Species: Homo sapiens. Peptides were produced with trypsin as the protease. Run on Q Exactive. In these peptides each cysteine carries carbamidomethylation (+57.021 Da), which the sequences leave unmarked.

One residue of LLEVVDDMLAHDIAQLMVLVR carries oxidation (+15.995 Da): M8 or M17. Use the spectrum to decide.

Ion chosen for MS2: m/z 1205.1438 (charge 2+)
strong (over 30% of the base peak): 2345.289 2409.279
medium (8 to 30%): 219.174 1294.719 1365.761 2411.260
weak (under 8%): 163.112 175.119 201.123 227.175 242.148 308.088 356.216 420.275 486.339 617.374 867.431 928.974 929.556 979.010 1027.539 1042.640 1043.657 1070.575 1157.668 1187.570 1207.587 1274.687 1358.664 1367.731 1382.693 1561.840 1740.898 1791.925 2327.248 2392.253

When tested against y10+ at 1157.668, y11+ at 1294.719 and y12+ at 1365.761, the placement at M8 holds and the placement at M17 does not. The site is M8, and the peptide is written LLEVVDDM[Oxidation]LAHDIAQLMVLVR.

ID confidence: 0.99
Peak annotations: 175.119 (y1+) | 227.175 (b2+) | 356.216 (b3+) | 486.339 (y4+) | 617.374 (y5+) | 929.556 (y8+) | 1027.539 (y18++) | 1042.640 (y9+) | 1157.668 (y10+) | 1294.719 (y11+) | 1365.761 (y12+) | 1740.898 (y15+) | 1791.925 (y16-CH4SO+) | 2409.279 (p+)